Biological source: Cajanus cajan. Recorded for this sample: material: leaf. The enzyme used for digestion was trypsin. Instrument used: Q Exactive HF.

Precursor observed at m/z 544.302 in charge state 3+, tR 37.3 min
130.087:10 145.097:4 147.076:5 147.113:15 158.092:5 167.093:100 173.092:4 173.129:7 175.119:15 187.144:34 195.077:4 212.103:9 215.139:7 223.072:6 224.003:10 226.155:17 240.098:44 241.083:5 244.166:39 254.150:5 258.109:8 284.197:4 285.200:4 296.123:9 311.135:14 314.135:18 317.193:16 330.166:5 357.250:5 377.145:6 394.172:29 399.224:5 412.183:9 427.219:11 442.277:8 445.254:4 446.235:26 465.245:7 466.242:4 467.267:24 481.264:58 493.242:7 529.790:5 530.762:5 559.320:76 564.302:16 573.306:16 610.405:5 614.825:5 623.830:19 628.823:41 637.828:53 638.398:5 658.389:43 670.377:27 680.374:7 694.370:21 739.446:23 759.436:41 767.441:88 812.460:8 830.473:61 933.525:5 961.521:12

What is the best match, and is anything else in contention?
TIARPVEH[Carbamidomethyl]PSELPK
Probability: 90%

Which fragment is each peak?
147.113 (y1) | 244.166 (y2) | 357.250 (y3) | 670.377 (y6) | 215.139 (b2) | 442.277 (b4) | 638.398 (b6) | 767.441 (b7) | 961.521 (b8) | 481.264 (b8++) | 529.790 (b9++) | 573.306 (b10++) | 637.828 (b11++) | 694.370 (b12++) | 130.087 (y1-NH3) | 226.155 (y2-H2O) | 564.302 (b10-H2O++) | 628.823 (b11-H2O++) | 187.144 (a2) | 610.405 (a6) | 739.446 (a7) | 933.525 (a8) | 296.123 (internal-PSE-H2O) | 314.135 (internal-PSE) | 330.166 (internal-SEL) | 427.219 (internal-PSEL)